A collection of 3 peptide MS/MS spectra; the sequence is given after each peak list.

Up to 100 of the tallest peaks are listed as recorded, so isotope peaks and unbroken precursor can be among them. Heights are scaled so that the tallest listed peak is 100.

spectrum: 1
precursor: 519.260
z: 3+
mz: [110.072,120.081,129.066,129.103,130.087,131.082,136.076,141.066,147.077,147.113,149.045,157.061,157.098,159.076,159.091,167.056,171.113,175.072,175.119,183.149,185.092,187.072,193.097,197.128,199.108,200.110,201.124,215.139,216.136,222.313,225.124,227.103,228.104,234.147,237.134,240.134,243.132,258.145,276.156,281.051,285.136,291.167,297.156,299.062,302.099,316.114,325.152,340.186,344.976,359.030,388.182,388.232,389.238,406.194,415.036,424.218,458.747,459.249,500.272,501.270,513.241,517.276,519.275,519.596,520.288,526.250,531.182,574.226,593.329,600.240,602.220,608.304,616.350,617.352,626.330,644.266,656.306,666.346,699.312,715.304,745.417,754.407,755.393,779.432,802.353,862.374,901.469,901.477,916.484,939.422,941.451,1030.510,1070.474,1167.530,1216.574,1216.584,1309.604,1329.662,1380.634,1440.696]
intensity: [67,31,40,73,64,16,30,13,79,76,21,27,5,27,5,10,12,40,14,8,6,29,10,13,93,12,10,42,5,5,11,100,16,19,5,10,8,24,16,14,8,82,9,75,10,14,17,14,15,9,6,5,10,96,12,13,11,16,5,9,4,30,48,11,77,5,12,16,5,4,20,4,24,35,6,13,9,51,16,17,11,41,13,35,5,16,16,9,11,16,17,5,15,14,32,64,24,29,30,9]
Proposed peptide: PEIGEEFHVELEK 0.99
Bonds covered: 9 of 12
Measured neutral mass: 1554.758 Da
Assigned peaks: 227.103 b2, 199.108 a2, 147.113 y1, 129.103 y1-H2O, 110.072 immonium H, 1216.584 y10, 130.087 y1-NH3, 754.407 y6, 617.352 y5, 120.081 immonium F, 1329.662 y11, 258.145 y2-H2O, 939.422 b8, 228.104 b2 iso1, 276.156 y2, 340.186 b3, 1167.530 b10, 316.114 internal GEE, 200.110 a2 iso1, 389.238 y3, 1440.696 y12-H2O, 901.477 y7, 500.272 y4-H2O, 526.250 b5, 1030.510 y8, 802.353 b7

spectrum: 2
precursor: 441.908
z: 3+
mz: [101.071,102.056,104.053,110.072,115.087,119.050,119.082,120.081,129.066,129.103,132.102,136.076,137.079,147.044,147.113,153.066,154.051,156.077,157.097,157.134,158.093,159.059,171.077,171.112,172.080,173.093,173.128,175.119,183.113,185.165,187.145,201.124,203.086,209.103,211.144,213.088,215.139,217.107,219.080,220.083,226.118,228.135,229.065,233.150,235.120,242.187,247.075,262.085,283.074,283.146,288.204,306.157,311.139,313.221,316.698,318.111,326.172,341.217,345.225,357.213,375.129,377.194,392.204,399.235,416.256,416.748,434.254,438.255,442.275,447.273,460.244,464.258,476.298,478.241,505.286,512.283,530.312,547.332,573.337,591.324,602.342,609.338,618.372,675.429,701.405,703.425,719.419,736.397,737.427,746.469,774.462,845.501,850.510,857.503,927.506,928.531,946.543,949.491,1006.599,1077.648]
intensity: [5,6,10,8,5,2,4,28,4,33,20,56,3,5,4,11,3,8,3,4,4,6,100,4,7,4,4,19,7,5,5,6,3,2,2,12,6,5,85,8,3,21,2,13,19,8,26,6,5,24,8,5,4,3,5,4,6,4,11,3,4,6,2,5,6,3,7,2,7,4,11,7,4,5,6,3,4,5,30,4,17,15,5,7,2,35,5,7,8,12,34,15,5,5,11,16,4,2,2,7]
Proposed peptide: DMAGVLKPHAATL 0.99
Bonds covered: 10 of 12
Measured neutral mass: 1322.702 Da
Termini: one end was not made by the enzyme
Assigned peaks: 219.080 a2, 247.075 b2, 228.135 internal AGV, 132.102 y1, 609.338 y6, 233.150 y2, 104.053 immonium M, 737.427 y7, 110.072 immonium H, 220.083 a2 iso1, 1077.648 y11, 377.194 internal PHAA, 215.139 y2-H2O, 850.510 y8, 719.419 y7-H2O, 306.157 internal PHA, 478.241 internal PHAAT, 341.217 internal AGVL, 476.298 internal LKPH, 318.111 b3, 591.324 y6-H2O, 530.312 y11-H2O^2, 375.129 b4, 416.748 y8-H2O^2, 512.283 y5, 357.213 y4-H2O, 1006.599 y10, 949.491 b9, 229.065 b2-H2O

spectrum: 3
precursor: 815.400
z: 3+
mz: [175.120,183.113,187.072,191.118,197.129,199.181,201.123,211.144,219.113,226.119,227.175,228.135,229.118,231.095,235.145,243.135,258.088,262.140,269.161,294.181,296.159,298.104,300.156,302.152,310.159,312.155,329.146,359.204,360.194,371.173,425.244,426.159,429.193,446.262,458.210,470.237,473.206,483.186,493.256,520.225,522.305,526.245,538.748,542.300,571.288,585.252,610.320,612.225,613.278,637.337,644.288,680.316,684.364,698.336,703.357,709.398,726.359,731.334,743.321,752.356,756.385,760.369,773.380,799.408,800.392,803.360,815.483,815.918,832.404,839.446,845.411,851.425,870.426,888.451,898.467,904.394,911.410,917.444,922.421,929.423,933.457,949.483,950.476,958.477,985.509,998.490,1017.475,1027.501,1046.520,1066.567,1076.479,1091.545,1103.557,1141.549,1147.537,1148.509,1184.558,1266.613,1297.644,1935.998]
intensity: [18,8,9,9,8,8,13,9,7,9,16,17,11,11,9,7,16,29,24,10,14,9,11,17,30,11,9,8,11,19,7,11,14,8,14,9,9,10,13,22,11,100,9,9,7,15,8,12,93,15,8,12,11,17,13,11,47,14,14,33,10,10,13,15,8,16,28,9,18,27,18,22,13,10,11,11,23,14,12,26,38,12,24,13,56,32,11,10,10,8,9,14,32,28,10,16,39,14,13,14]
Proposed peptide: FAPASDVDLFLYGLTEEQAIDK at M+2 0.90
Bonds covered: 10 of 21
Measured neutral mass: 2443.178 Da (M+2 peak)
Assigned peaks: 933.457 y8, 1103.557 y10, 262.140 y2, 832.404 y7, 803.360 b8, 1266.613 y11, 703.357 y6, 1046.520 y9, 191.118 a2, 446.262 y4, 219.113 b2

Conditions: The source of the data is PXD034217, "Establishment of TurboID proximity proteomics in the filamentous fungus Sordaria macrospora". Species of origin: Sordaria macrospora. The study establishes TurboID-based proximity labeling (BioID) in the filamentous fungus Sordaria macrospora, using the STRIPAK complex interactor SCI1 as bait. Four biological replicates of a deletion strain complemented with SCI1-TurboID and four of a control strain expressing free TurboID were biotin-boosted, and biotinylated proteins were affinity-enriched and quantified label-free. Peptides were produced with trypsin as the protease. The mass spectrometer was Q Exactive HF. Processing: isotope clusters collapsed and converted to charge 1; other peaks left as measured.